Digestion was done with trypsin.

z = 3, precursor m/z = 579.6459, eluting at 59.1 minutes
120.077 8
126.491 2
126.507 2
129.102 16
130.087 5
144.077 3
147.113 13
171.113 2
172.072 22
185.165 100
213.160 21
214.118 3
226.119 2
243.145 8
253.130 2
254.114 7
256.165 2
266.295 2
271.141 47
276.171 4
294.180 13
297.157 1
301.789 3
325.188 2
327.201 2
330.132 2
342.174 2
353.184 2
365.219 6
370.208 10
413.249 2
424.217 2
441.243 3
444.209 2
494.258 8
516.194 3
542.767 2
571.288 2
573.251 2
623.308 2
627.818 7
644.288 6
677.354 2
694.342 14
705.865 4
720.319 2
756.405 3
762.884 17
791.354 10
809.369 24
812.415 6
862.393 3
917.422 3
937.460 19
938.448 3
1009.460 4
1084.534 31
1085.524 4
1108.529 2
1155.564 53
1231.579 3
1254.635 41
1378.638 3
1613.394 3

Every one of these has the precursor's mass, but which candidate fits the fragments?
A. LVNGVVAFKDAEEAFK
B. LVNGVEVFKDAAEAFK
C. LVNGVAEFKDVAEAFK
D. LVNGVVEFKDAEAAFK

The answer is A. Counting the matched b and y ions gives 19 for A, 12 for B, 12 for C and 12 for D.

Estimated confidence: 0.99
Ions assigned: y1 (147.113); y2 (294.180); y3 (365.219); y4 (494.258); y5 (623.308); y6 (694.342); y7 (809.369); y8 (937.460); y9 (1084.534); y9 2+ (542.767); y10 (1155.564); y11 (1254.635); y11 2+ (627.818); y12 2+ (677.354); y13 2+ (705.865); y14 2+ (762.884); y15 2+ (812.415); b2 (213.160); b3 (327.201); y1-H2O (129.102); y1-NH3 (130.087); y2-H2O (276.171); y7-H2O (791.354); a2 (185.165); int NG-CO (144.077); int VA (171.113); int NG (172.072); int VN (214.118); int GVV (256.165); int VNG (271.141); int VNGV (370.208); int KDAE (444.209)